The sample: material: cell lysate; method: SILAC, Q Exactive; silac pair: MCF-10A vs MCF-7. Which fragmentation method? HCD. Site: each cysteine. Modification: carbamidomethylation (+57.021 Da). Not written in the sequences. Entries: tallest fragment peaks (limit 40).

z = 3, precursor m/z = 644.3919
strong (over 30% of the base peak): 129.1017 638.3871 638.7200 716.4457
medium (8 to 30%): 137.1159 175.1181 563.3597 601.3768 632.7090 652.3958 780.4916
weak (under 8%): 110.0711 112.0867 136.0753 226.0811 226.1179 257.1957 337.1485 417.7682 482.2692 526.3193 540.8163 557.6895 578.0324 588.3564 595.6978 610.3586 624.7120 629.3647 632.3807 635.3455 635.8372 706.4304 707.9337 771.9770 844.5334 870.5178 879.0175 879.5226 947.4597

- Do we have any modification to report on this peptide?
  Nope.

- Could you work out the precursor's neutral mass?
  Neutral mass: 1930.154 Da; formula: (m/z − 1.00728) × 3.

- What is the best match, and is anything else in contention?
  #1 ENKKKKNNIKLYVRR - 0.99

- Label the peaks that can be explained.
  Imm-R-NH3 (112.0867) | Imm-Y (136.0753) | y1 (175.1181) | b2-H2O (226.0811) | internal KK (257.1957) | y6^2+ (417.7682) | b4-H2O (482.2692) | b9-NH3^2+ (540.8163) | y13^3+ (563.3597) | y9^2+ (588.3564) | y14^3+ (601.3768) | b5-H2O (610.3586) | precursor-H2O^3+ (638.3871) | precursor-NH3^3+ (638.7200) | y10^2+ (652.3958) | y5 (706.4304) | y11-NH3^2+ (707.9337) | y11^2+ (716.4457) | y12-NH3^2+ (771.9770) | y12^2+ (780.4916) | y13^2+ (844.5334) | b7 (870.5178) | b14^2+ (879.0175) | b14^2+ 13C (879.5226)